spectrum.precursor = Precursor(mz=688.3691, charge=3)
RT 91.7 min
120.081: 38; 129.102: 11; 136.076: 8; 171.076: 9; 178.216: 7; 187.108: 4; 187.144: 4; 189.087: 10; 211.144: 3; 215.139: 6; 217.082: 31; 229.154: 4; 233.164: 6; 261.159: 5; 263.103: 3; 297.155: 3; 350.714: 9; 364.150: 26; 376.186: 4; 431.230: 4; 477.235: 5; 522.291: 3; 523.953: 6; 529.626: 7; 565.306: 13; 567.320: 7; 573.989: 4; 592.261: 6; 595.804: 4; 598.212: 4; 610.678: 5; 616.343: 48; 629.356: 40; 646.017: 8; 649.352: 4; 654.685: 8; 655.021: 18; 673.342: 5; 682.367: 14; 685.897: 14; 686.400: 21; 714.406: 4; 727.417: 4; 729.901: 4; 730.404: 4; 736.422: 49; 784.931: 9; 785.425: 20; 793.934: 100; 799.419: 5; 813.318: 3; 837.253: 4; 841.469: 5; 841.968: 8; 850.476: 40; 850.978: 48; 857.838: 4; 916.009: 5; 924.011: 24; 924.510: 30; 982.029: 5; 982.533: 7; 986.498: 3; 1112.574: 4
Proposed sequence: TDFLDTIKSNLDRALGRQ
ID confidence: 90%
Theoretical neutral mass: 2062.0807 Da | Mass error: +2.3 ppm | Matched intensity: 82% | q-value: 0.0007 | Taxon: Homo sapiens | Neutral mass: 2062.085 Da | Stretches of unproven order: S9-D12, R13-Q18
Ion assignments: 793.934 [y14 2+] | 736.422 [y13 2+] | 616.343 [y16 3+] | 850.978 [y15 2+ M+1] | 850.476 [y15 2+] | 629.356 [y11 2+] | 120.081 [Imm-F] | 217.082 [b2] | 924.510 [y16 2+ M+1] | 364.150 [b3] | 924.011 [y16 2+] | 686.400 [y12 2+ M+1] | 785.425 [y14-NH3 2+] | 655.021 [y17 3+ M+1] | 685.897 [y12 2+] | 682.367 [parent-H2O 3+] | 565.306 [y10 2+] | 189.087 [a2] | 350.714 [y6 2+] | 784.931 [y14-H2O 2+] | 841.968 [y15-NH3 2+] | 654.685 [y17 3+] | 567.320 [y15 3+] | 233.164 [internal FL-CO] | 215.139 [internal TI] | 592.261 [b5] | 841.469 [y15-H2O 2+] | 673.342 [b12-H2O 2+] | 477.235 [b4] | 261.159 [internal FL] | 1112.574 [y10-NH3] | 727.417 [y13-H2O 2+] | 376.186 [internal DFL] | 187.144 [internal TI-CO] | 263.103 [internal DF]

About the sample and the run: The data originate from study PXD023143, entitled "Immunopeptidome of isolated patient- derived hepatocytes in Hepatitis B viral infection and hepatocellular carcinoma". The sample was obtained from Homo sapiens. Sample details: extract: HLA-I bound peptides (immunoprecipitation). The experiment did not involve protease digestion of the sample. Tandem mass spectra were obtained on Orbitrap Fusion Lumos by means of HCD fragmentation.